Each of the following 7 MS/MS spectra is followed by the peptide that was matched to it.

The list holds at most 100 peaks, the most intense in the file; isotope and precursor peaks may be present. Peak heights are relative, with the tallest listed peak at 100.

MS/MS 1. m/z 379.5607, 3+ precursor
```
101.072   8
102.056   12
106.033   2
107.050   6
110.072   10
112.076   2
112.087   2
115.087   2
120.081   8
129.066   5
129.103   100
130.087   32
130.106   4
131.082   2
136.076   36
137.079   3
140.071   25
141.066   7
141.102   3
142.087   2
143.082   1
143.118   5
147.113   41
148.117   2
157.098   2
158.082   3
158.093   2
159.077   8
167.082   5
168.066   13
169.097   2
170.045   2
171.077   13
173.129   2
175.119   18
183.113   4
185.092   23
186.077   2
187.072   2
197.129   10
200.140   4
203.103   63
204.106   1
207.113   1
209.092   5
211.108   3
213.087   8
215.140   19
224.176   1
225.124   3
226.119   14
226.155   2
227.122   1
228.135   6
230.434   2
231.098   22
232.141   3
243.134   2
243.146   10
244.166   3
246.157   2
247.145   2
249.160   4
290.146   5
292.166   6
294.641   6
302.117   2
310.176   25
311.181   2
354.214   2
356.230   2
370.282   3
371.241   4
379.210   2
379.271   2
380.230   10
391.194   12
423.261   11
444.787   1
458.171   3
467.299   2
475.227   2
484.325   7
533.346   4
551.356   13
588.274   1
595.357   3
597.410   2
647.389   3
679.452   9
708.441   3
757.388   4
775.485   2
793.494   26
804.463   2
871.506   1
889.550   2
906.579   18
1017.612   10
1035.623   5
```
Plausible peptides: {"TEINKKIYK": "99%"}
Observed mass: 1135.660 Da
Assignments: y_1 at 147.11, y_2 at 310.18, y_3 at 423.26, y_4 at 551.36, y_5 at 679.45, y_6 at 793.49, y_7 at 906.58, y_8 at 1035.62, b_2 at 231.10, y_1-H2O at 129.10, y_1-NH3 at 130.09, y_2-H2O at 292.17, y_4-H2O at 533.35, y_7-NH3 at 889.55, y_8-H2O at 1017.61, b_2-H2O at 213.09, a_2 at 203.10, INK internal at 356.23, KKI internal at 370.28, NKK internal at 371.24, INKK internal at 484.33, imm(E) at 102.06, imm(Y) at 136.08, y_1-H2O 13C at 130.11, imm(Y) 13C at 137.08, y_1 13C at 148.12, a_2 13C at 204.11, y_2 13C at 311.18

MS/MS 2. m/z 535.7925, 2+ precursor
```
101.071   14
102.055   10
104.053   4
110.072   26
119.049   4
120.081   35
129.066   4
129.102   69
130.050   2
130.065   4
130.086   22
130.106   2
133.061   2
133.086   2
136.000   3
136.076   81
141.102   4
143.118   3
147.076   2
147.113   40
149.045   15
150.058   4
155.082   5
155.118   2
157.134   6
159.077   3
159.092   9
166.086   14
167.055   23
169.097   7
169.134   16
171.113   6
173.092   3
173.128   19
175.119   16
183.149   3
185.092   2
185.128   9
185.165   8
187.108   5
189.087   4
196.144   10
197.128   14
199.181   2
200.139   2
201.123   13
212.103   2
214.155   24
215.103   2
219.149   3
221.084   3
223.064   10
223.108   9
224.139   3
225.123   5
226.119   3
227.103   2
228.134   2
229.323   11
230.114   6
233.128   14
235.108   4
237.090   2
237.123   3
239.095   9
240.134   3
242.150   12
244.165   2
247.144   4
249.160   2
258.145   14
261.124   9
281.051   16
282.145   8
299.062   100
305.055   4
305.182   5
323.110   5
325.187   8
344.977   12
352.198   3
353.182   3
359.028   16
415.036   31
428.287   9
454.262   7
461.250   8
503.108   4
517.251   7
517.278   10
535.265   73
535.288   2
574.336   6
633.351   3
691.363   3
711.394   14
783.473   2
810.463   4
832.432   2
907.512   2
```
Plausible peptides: {"YPVHLWQK": "99%"}
Observed mass: 1069.570 Da
Assignments: y_1 at 147.11, y_3 at 461.25, y_4 at 574.34, y_5 at 711.39, y_6 at 810.46, y_7 at 907.51, y_7++ at 454.26, b_2 at 261.12, y_1-H2O at 129.10, y_1-NH3 at 130.09, y_2-NH3 at 258.15, a_2 at 233.13, PVHLW internal at 633.35, imm(Q) at 101.07, imm(H) at 110.07, imm(Y) at 136.08, imm(W) at 159.09

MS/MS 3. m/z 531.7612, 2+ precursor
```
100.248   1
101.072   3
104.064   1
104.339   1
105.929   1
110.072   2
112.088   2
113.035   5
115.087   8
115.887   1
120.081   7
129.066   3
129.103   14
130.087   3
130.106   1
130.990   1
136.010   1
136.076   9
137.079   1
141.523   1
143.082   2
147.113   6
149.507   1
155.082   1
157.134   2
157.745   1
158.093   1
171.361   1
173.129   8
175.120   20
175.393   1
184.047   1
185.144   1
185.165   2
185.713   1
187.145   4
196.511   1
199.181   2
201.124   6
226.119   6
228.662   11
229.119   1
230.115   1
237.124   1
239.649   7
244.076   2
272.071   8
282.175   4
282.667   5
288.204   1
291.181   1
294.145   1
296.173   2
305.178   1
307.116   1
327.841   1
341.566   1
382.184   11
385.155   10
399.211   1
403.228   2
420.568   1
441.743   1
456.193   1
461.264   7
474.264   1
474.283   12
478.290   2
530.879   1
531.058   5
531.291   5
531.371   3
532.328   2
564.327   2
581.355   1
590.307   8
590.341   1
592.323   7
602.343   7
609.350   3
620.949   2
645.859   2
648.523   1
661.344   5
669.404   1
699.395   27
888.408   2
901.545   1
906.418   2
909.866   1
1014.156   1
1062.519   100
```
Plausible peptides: {"[Gln->pyro-Glu]-QC[Carbamidomethyl]LAEFRR": "98%"}
Observed mass: 1061.508 Da
Assignments: y_1 at 175.12, y_3 at 478.29, b_2 at 272.07, b_3 at 385.16, b_4 at 456.19, b_7 at 888.41, y_1-NH3 at 158.09, y_3-NH3 at 461.26, y_4-NH3 at 590.31, y_5-NH3 at 661.34, a_2 at 244.08, prec at 1062.52, imm(Q) at 101.07, imm(R-NH3) at 112.09, imm(F) at 120.08

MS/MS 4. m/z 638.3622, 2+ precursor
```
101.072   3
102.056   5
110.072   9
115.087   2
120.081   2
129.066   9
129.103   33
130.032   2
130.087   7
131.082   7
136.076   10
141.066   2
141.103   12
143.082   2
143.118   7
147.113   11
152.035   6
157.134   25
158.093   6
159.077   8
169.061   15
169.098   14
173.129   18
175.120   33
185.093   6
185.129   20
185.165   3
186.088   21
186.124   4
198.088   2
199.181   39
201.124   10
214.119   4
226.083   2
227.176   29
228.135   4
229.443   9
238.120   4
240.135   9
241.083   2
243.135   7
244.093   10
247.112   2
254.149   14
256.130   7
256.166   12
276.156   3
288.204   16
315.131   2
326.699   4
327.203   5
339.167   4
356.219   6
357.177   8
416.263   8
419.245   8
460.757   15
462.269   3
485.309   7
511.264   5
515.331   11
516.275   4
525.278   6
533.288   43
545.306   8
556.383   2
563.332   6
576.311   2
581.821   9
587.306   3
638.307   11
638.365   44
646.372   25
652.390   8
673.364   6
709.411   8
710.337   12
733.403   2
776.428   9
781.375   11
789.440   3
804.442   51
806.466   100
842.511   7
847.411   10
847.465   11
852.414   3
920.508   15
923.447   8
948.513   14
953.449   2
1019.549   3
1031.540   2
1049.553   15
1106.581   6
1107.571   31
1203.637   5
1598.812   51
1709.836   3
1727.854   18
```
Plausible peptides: {"ILENPGHVQLR": "99%"}
Observed mass: 1274.710 Da
Assignments: y_1 at 175.12, y_2 at 288.20, y_3 at 416.26, y_4 at 515.33, y_5 at 652.39, y_5++ at 326.70, y_6 at 709.41, y_7 at 806.47, y_8 at 920.51, y_8++ at 460.76, y_9 at 1049.55, y_9++ at 525.28, y_10++ at 581.82, b_2 at 227.18, b_3 at 356.22, y_1-NH3 at 158.09, y_7-NH3 at 789.44, y_9-H2O at 1031.54, y_9-H2O++ at 516.28, a_2 at 199.18, prec++ at 638.37, LEN-H2O internal at 339.17, LEN internal at 357.18, imm(Q) at 101.07, imm(E) at 102.06, imm(H) at 110.07

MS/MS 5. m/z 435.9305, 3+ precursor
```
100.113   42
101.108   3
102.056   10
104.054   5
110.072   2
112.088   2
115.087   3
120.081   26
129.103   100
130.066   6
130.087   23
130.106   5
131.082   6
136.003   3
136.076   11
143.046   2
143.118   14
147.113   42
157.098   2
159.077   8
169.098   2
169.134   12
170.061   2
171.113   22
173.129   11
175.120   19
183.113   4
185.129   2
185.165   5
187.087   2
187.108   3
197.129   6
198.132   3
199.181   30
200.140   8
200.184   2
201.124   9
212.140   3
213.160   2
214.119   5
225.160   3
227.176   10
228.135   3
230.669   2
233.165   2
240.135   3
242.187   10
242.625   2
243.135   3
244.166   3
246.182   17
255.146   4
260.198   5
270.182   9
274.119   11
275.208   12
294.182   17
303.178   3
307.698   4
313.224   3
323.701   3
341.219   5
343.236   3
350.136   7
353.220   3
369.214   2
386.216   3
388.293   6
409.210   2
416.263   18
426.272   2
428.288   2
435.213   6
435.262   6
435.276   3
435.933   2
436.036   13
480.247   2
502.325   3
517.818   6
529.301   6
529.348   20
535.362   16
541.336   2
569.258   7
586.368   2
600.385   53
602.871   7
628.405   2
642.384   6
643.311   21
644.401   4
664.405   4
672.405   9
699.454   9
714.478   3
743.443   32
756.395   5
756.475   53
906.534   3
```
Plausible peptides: {"TGLKELEFLKK": "99%"}
Observed mass: 1304.770 Da
Assignments: y_1 at 147.11, y_2 at 275.21, y_3 at 388.29, y_4 at 535.36, y_5 at 664.41, y_7 at 906.53, y_8++ at 517.82, y_10++ at 602.87, b_2 at 159.08, b_5 at 529.30, b_6 at 642.38, b_7++ at 386.22, y_1-H2O at 129.10, y_1-NH3 at 130.09, y_5-H2O++ at 323.70, a_2 at 131.08, a_3 at 244.17, prec+++ at 435.93, imm(K) at 101.11, imm(E) at 102.06, imm(F) at 120.08, y_1-H2O 13C at 130.11

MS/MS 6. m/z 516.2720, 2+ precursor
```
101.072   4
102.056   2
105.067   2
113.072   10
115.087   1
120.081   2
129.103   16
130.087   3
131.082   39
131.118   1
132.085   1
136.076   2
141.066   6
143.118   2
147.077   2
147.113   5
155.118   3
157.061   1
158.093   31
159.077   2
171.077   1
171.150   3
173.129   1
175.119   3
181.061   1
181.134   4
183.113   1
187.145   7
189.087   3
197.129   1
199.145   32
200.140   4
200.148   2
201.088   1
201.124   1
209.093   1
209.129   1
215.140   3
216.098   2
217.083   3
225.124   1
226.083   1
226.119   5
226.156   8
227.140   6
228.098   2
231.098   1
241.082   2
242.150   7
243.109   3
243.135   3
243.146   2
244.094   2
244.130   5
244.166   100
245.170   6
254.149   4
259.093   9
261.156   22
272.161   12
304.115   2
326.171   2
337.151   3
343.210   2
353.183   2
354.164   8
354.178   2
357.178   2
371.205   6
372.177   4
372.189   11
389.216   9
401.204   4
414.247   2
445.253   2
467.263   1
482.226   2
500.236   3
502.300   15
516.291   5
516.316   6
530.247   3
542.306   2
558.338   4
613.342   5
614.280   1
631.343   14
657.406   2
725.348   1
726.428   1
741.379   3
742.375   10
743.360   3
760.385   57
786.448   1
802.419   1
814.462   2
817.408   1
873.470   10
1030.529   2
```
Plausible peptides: {"ITGEEVEVR": "98%"}
Observed mass: 1030.529 Da
Assignments: y_1 at 175.12, y_4 at 502.30, y_5 at 631.34, y_6 at 760.39, y_7 at 817.41, b_2 at 215.14, b_3 at 272.16, b_4 at 401.20, b_5 at 530.25, y_1-NH3 at 158.09, y_6-H2O at 742.38, y_6-NH3 at 743.36, b_2-H2O at 197.13, b_3-H2O at 254.15, a_2 at 187.15, a_3 at 244.17, TG-CO internal at 131.08, TG-H2O internal at 141.07, TG internal at 159.08, EE-CO internal at 231.10, EE-H2O internal at 241.08, EE internal at 259.09, imm(E) at 102.06, TG-CO internal 13C at 132.09, a_3 13C at 245.17

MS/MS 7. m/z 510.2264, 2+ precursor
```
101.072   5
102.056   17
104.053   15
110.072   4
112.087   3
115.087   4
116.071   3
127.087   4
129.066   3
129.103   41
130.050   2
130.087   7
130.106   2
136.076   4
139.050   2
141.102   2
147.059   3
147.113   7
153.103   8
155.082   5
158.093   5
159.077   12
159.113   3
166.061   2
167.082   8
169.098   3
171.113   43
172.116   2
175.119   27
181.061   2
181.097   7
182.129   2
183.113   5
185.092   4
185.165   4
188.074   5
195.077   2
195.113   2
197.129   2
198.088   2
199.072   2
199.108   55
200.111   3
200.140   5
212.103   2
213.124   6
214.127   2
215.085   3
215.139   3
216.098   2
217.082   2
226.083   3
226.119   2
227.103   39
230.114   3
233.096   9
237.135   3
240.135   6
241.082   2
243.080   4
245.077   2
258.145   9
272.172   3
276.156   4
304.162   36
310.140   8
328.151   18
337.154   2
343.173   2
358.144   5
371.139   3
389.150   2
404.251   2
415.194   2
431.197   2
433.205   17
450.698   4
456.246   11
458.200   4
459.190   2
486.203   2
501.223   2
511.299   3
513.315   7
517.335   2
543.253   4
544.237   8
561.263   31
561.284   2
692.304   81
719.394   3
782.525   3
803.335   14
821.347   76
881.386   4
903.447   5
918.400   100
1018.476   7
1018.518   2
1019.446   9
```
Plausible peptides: {"TPEMQEER": "99%"}
Observed mass: 1018.438 Da
Assignments: y_1 at 175.12, y_2 at 304.16, y_3 at 433.21, y_4 at 561.26, y_5 at 692.30, y_6 at 821.35, y_7 at 918.40, b_2 at 199.11, b_3 at 328.15, b_4 at 459.19, y_1-NH3 at 158.09, y_3-H2O at 415.19, y_4-H2O at 543.25, y_4-NH3 at 544.24, y_6-H2O at 803.34, y_7-H2O++ at 450.70, b_2-H2O at 181.10, b_3-H2O at 310.14, a_2 at 171.11, a_4 at 431.20, prec-H2O++ at 501.22, prec at 1019.45, PE internal at 227.10, PEM internal at 358.14, EMQ-H2O internal at 371.14, EMQ internal at 389.15, PEMQ internal at 486.20, imm(Q) at 101.07, imm(E) at 102.06, imm(M) at 104.05, imm(R-NH3) at 112.09, a_2 13C at 172.12, b_2 13C at 200.11

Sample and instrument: Source species: Mus musculus. Digested with trypsin. Instrument used: Q Exactive HF. Multiply charged fragments may be listed at their singly charged m/z, since the data were charge-deconvoluted.